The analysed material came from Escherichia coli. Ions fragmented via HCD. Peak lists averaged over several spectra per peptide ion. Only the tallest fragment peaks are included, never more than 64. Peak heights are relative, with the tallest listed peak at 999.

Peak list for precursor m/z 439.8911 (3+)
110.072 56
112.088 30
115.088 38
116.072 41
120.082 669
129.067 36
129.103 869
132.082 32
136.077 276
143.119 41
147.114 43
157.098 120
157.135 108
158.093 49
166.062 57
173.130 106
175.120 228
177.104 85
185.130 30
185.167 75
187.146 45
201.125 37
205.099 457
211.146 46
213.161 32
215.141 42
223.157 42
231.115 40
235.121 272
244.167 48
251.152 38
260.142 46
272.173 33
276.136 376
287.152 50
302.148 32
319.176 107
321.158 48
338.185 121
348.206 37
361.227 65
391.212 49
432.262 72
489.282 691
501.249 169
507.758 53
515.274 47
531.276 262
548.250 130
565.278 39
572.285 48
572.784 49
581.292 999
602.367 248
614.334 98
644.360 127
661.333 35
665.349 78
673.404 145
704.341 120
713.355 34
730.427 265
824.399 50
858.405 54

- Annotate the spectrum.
  y1 = 175.120; y2 = 338.185; y3 = 501.249; y4 = 614.334; y6 = 858.405; y7 2+ = 507.758; y8 2+ = 581.292; b2 = 157.098; b6 = 704.341; b9 2+ = 572.285; y1-NH3 = 158.093; y2-NH3 = 321.158; y8-NH3 2+ = 572.784; a2 = 129.103; int. FRED = 548.250; Imm-R-NH3 = 112.088; Imm-F = 120.082; Imm-Y = 136.077

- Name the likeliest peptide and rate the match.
  GVFREDLYYR
Match probability: 99%

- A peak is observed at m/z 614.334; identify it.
  At m/z 614.334: y4, corresponding to the last 4 residues (LYYR), charge 1+.

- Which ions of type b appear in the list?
  b2, b6 and b9.